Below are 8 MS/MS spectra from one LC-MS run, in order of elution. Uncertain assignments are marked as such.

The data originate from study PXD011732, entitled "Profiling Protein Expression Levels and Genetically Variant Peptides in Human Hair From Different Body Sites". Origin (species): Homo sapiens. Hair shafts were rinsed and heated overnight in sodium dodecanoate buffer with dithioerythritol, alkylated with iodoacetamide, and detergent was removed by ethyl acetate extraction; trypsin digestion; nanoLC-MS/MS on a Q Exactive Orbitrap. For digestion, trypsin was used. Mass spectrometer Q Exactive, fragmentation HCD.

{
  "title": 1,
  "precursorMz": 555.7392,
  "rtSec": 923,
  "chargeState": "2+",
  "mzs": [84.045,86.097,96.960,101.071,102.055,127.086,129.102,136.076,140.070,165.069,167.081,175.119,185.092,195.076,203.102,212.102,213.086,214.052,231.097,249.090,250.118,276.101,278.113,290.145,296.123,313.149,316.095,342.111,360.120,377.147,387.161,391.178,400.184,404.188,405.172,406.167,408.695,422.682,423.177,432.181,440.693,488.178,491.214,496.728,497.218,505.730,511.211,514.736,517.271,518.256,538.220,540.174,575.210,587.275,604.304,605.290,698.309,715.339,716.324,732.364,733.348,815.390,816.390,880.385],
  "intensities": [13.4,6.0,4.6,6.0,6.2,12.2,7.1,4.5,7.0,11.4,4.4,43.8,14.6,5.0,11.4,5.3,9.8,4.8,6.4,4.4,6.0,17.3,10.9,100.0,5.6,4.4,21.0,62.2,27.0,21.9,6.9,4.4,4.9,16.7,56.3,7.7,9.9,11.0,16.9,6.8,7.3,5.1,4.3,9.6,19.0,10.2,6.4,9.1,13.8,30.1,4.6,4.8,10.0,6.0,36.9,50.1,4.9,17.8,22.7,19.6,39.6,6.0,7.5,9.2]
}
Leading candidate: ETM[Oxidation]QSLN[Deamidated]DR (good)
Molecular formula: C42H71N13O20S; Order not fixed by the main ion series: none
Peaks accounted for:
- 84.045: imm(E-H2O)
- 86.097: imm(L/I)
- 101.071: imm(Q)
- 102.055: a1
- 175.119: y1
- 203.102: a2
- 213.086: b2-H2O
- 231.097: b2
- 249.090: internal-TM[Oxidation]
- 276.101: internal-M[Oxidation]Q
- 290.145: y2
- 360.120: b3-H2O
- 377.147: internal-TM[Oxidation]Q
- 387.161: y3-H2O
- 405.172: y3
- 408.695: y7-CH4SO++
- 432.181: y7-NH3++
- 440.693: y7++
- 488.178: b4-H2O
- 491.214: y8++
- 518.256: y4
- 575.210: b5-H2O
- 587.275: y5-H2O
- 605.290: y5
- 715.339: y6-H2O
- 716.324: y6-NH3
- 733.348: y6
- 880.385: y7

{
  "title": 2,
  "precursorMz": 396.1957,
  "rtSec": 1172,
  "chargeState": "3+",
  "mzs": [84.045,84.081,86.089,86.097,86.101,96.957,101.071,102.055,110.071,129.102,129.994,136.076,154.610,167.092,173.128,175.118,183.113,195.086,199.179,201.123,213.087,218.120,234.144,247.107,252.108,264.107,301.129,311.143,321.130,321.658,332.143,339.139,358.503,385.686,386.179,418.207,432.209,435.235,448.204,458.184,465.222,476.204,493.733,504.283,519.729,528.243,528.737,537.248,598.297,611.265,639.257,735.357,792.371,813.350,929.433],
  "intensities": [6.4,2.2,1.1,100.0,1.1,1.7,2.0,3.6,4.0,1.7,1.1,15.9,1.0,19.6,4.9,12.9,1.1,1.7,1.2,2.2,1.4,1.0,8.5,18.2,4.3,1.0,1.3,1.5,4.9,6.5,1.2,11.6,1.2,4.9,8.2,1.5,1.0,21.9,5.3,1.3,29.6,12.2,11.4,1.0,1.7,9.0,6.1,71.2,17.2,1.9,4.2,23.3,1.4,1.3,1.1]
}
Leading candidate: ISGH[Carbamidomethyl]HYPYR (fair); alternatively ISGHH[Carbamidomethyl]YPYR (speculative)
The peaks do not settle the modification site.
Peaks accounted for (best match):
- 86.097: imm(L/I)
- 110.071: imm(H)
- 136.076: imm(Y)
- 173.128: a2
- 175.118: y1
- 183.113: b2-H2O
- 201.123: b2
- 218.120: y3++
- 252.108: internal-GH[Carbamidomethyl]
- 301.129: internal-HY
- 321.130: internal-SGH[Carbamidomethyl]-H2O
- 339.139: internal-SGH[Carbamidomethyl]
- 358.503: y8+++
- 418.207: y3-NH3
- 435.235: y3
- 465.222: y6++
- 493.733: y7++
- 528.243: y8-H2O++
- 528.737: y8-NH3++
- 537.248: y8++
- 598.297: y4
- 735.357: y5
- 929.433: y6

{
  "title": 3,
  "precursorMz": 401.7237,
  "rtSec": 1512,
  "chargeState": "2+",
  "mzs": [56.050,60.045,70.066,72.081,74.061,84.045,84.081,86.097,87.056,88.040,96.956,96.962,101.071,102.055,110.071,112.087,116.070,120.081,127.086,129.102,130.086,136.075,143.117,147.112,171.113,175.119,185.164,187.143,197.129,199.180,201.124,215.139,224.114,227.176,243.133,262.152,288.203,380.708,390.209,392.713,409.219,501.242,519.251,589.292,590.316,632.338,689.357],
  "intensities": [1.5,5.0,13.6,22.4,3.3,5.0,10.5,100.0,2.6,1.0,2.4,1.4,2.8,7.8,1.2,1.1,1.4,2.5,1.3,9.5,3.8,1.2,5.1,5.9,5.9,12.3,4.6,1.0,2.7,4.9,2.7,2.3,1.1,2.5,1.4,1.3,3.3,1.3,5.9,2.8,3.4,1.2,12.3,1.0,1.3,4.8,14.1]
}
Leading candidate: LGIEQSR (firm)
Molecular formula: C33H59N11O12; Order not fixed by the main ion series: none
Peaks accounted for:
- 60.045: imm(S)
- 84.045: imm(E-H2O)
- 86.097: imm(L/I)
- 101.071: imm(Q)
- 102.055: imm(E)
- 112.087: imm(R-NH3)
- 143.117: a2
- 171.113: b2
- 175.119: y1
- 215.139: internal-IE-CO
- 243.133: internal-IE
- 262.152: y2
- 390.209: y3
- 501.242: y4-H2O
- 519.251: y4
- 632.338: y5
- 689.357: y6

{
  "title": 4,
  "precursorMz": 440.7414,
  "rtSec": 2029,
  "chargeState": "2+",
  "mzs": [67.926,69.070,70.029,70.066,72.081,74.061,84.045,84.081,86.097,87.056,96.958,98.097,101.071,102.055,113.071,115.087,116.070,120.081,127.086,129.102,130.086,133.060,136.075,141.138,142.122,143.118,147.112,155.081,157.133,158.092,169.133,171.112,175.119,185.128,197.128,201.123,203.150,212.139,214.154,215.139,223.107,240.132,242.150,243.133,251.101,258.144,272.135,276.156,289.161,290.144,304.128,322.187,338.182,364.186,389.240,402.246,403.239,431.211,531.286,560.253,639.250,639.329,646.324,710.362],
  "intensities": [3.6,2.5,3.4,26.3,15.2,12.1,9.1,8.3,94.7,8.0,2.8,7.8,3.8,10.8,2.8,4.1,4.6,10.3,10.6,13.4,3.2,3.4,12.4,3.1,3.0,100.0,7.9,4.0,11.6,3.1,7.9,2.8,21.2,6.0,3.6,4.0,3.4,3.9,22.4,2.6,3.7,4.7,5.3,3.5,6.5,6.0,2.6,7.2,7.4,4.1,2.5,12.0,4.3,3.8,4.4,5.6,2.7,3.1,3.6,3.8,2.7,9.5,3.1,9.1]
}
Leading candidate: [Carbamidomethyl]-LASYLEK (tentative)
Peaks accounted for:
- 84.045: imm(E-H2O)
- 84.081: imm(K-NH3)
- 86.097: imm(L/I)
- 102.055: imm(E)
- 129.102: y1-H2O
- 130.086: y1-NH3
- 136.075: imm(Y)
- 143.118: a1
- 147.112: y1
- 171.112: b1
- 214.154: a2
- 215.139: internal-LE-CO
- 223.107: internal-SY-CO
- 242.150: b2
- 243.133: internal-LE
- 251.101: internal-SY
- 258.144: y2-H2O
- 276.156: y2
- 364.186: internal-SYL
- 389.240: y3
- 639.329: y5
- 710.362: y6

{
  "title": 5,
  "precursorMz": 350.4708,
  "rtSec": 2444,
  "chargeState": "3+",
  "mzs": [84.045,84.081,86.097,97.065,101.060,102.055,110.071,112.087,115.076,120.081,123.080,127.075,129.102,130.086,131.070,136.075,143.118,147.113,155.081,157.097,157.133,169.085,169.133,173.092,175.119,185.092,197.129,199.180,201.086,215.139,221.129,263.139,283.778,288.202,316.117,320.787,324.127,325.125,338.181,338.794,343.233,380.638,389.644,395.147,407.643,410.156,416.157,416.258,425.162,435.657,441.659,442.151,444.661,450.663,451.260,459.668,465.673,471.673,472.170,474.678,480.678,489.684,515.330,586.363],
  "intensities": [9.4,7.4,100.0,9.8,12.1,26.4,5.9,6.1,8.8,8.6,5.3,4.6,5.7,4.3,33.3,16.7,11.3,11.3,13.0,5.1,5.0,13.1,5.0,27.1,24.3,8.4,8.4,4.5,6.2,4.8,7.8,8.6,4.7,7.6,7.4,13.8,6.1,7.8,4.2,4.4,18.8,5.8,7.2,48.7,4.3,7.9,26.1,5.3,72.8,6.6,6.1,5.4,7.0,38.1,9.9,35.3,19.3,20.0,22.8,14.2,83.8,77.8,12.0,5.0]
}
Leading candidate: AEAESWYR with a calcium ion in place of two protons (+37.947 Da); the site is not settled (good)
Peaks accounted for:
- 84.045: imm(E-H2O)
- 102.055: imm(E)
- 112.087: imm(R-NH3)
- 136.075: imm(Y)
- 173.092: a2
- 175.119: y1
- 201.086: b2
- 283.778: y6+++
- 338.181: y2
- 380.638: y5-H2O++
- 389.644: y5++
- 416.157: y6-H2O++
- 425.162: y6++
- 480.678: y7-H2O++
- 489.684: y7++

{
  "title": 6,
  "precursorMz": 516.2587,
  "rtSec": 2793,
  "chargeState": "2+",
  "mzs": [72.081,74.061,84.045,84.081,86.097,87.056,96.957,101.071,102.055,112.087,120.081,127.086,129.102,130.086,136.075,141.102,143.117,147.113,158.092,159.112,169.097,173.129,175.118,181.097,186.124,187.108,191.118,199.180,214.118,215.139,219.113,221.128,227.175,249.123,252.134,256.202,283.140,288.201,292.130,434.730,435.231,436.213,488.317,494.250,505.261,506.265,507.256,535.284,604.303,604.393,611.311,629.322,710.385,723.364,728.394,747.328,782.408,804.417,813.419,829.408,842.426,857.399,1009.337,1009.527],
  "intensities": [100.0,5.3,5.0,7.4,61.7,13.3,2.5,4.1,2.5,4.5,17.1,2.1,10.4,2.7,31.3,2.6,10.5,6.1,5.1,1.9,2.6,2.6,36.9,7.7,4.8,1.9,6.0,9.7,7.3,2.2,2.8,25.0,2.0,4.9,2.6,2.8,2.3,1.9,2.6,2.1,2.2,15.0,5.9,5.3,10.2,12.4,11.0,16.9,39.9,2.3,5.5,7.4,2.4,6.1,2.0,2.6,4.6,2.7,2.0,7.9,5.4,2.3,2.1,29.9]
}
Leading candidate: YQTELSLR + a sodium ion in place of a proton (+21.982 Da) (site open) (tentative)
Peaks accounted for:
- 74.061: imm(T)
- 84.045: imm(Q-NH3)
- 86.097: imm(L/I)
- 101.071: imm(Q)
- 112.087: imm(R-NH3)
- 136.075: imm(Y)
- 158.092: y1-NH3
- 175.118: y1
- 288.201: y2
- 292.130: b2
- 434.730: y7++
- 435.231: y7++ isotope
- 488.317: y4
- 507.256: parent-H2O++
- 723.364: y6-NH3
- 829.408: a7
- 857.399: b7

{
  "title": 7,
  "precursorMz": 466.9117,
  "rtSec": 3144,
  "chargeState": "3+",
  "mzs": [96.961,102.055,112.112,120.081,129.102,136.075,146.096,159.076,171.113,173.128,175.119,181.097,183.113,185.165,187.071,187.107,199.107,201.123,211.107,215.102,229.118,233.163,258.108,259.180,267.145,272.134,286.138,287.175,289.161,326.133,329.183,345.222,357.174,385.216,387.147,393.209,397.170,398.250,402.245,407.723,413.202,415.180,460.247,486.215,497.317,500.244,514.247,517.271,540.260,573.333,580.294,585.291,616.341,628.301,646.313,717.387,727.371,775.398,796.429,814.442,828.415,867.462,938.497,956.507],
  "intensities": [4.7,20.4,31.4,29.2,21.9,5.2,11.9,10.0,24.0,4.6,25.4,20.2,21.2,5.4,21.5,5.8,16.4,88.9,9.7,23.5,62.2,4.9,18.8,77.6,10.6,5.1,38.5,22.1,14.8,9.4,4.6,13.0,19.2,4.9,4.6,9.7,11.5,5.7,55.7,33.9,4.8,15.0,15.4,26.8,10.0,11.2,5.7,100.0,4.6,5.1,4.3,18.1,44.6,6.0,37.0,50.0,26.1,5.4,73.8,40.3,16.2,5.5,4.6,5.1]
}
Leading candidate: VEVDAAPTVDLNR (firm)
Molecular formula: C59H99N17O22; Organism: Homo sapiens; Order not fixed by the main ion series: V1-E2, V3-D4
Peaks accounted for:
- 102.055: imm(E)
- 159.076: internal-DA-CO
- 171.113: internal-PT-CO
- 175.119: y1
- 181.097: internal-PT-H2O
- 187.071: internal-DA
- 187.107: internal-VD-CO
- 199.107: internal-PT
- 201.123: a2
- 211.107: b2-H2O
- 215.102: internal-VD
- 229.118: b2
- 258.108: internal-DAA
- 272.134: y2-NH3
- 286.138: internal-VDA
- 289.161: y2
- 357.174: internal-VDAA
- 385.216: y3-NH3
- 402.245: y3
- 407.723: y7++
- 413.202: internal-PTVD
- 415.180: internal-EVDA
- 500.244: y4-NH3
- 514.247: b5
- 517.271: y4
- 585.291: b6
- 616.341: y5
- 717.387: y6
- 796.429: y7-H2O
- 814.442: y7
- 867.462: y8-H2O
- 938.497: y9-H2O
- 956.507: y9

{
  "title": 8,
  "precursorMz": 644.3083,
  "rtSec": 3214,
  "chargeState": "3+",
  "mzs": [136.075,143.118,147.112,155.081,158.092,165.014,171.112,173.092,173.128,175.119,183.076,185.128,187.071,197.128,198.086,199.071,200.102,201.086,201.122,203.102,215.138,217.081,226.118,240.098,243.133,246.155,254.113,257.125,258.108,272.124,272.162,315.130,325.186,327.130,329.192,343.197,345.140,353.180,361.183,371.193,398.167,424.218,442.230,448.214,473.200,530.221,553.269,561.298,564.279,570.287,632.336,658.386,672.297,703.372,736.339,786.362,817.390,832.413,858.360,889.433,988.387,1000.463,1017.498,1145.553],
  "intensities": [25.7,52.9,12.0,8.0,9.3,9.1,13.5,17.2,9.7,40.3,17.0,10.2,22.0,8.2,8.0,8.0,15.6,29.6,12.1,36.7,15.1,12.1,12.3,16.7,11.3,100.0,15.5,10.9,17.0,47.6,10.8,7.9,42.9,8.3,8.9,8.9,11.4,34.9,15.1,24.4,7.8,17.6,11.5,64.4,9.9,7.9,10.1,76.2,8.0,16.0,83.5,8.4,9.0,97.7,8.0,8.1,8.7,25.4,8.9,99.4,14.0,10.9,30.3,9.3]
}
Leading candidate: EAAVAQSEQQGEAALSDAR (firm)
Molecular formula: C77H127N25O33; Order not fixed by the main ion series: E1-A2, S7-E8
Peaks accounted for:
- 143.118: internal-AV-CO
- 158.092: y1-NH3
- 171.112: internal-AV
- 173.092: a2
- 173.128: internal-LS-CO
- 175.119: y1
- 183.076: b2-H2O
- 185.128: internal-AL
- 187.071: internal-GE
- 199.071: internal-SE-H2O
- 200.102: internal-AQ
- 201.086: b2
- 201.122: internal-LS
- 217.081: internal-SE
- 240.098: internal-EQ-H2O
- 246.155: y2
- 254.113: b3-H2O
- 257.125: internal-QQ
- 258.108: internal-EQ
- 272.124: b3
- 272.162: internal-ALS
- 315.130: internal-QGE
- 327.130: internal-QSE-H2O
- 343.197: a4
- 345.140: internal-QSE
- 353.180: b4-H2O
- 361.183: y3
- 371.193: b4
- 424.218: b5-H2O
- 442.230: b5
- 448.214: y4
- 473.200: internal-QSEQ
- 561.298: y5
- 564.279: y11-H2O++
- 570.287: b6
- 632.336: y6
- 703.372: y7
- 736.339: y14-H2O++
- 786.362: b8
- 832.413: y8
- 889.433: y9
- 1000.463: y10-NH3
- 1017.498: y10
- 1145.553: y11